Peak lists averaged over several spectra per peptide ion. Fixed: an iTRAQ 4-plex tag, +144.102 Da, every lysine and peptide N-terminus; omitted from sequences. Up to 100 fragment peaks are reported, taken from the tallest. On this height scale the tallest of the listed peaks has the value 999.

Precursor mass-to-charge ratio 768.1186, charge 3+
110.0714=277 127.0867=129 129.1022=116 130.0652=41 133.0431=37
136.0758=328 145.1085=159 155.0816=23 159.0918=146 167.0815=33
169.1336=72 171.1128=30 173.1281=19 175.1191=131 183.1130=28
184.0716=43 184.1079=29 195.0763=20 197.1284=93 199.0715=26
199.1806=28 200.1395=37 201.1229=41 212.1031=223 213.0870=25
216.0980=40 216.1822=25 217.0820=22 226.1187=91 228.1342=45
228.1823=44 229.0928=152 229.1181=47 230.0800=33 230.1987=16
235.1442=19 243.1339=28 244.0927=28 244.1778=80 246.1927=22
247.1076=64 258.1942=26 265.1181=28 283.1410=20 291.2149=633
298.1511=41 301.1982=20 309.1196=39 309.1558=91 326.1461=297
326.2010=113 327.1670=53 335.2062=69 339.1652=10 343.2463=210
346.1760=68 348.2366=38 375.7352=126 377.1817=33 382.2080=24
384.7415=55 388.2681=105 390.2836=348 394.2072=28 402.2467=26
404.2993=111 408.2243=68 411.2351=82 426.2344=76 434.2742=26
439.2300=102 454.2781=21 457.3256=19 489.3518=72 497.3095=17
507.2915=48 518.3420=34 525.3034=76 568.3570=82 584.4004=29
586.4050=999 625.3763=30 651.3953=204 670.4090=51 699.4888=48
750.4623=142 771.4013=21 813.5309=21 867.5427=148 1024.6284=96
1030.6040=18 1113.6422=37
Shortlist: {"VVPQTVVYTFPNNIPVVK": "99%"}
PTMs: only the fixed ones; Cleavages seen: 12 of 17
Matched peaks: 136.0758 -> immonium Y | 145.1085 -> whole tag | 169.1336 -> VP-CO internal | 173.1281 -> TV-CO internal | 183.1130 -> TV-H2O internal | 184.1079 -> PN-CO internal | 197.1284 -> VP internal | 200.1395 -> NI-CO internal | 201.1229 -> TV internal | 212.1031 -> PN internal | 216.1822 -> a1 | 226.1187 -> PQ internal | 228.1342 -> NI internal | 229.0928 -> NN internal | 244.1778 -> b1 | 247.1076 -> YT-H2O internal | 265.1181 -> YT internal | 291.2149 -> y1 | 309.1558 -> PQT-H2O internal | 326.1461 -> PNN internal | 327.1670 -> PQT internal | 343.2463 -> b2 | 346.1760 -> TFP internal | 390.2836 -> y2 | 426.2344 -> VPQT internal | 439.2300 -> PNNI internal | 489.3518 -> y3 | 525.3034 -> PQTVV internal | 568.3570 -> b4 | 586.4050 -> y4 | 651.3953 -> b5-H2O | 699.4888 -> y5 | 750.4623 -> b6-H2O | 813.5309 -> y6 | 867.5427 -> b7 | 1024.6284 -> y8 | 1030.6040 -> b8 | 1113.6422 -> b9-H2O

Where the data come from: Organism: Plasmodium falciparum. Fragmentation method: HCD.